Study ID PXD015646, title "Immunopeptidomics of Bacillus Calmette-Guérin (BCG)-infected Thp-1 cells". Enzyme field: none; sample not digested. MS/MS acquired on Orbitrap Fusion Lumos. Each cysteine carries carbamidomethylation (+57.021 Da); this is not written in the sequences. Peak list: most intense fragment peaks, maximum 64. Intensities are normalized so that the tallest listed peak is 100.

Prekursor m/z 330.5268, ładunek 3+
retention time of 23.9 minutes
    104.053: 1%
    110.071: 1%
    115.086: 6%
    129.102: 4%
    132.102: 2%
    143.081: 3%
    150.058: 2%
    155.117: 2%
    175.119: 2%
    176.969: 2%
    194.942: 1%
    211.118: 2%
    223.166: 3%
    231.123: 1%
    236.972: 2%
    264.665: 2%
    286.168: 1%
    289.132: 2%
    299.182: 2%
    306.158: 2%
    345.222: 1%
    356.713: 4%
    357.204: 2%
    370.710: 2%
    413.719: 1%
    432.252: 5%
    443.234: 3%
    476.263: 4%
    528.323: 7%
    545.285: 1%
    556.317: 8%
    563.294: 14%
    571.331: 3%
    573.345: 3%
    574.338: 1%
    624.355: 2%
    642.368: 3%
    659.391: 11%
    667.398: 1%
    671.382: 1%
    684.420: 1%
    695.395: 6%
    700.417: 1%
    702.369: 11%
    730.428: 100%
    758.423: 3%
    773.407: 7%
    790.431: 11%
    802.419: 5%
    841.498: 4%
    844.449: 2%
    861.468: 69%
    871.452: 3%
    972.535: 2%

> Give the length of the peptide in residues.
9 residues.

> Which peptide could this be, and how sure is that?
1. KAARSGLRM [99%]

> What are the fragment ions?
104.053 -> imm. M, 150.058 -> y1, 286.168 -> b6 2+, 289.132 -> y2-NH3, 299.182 -> internal AAR, 306.158 -> y2, 476.263 -> y4, 545.285 -> y5-H2O, 563.294 -> y5, 571.331 -> b6, 702.369 -> y6-NH3, 773.407 -> y7-NH3, 790.431 -> y7, 844.449 -> y8-NH3, 861.468 -> y8

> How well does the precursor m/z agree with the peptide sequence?
From the calculated m/z, 330.5273, an error of -1.5 ppm follows.

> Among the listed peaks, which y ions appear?
y1, y2, y4, y5, y7 and y8.

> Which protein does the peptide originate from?
Adenylosuccinate synthetase isozyme 2 (ADSS2, P30520, Homo sapiens), residues 173 to 181.

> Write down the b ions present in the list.
b6.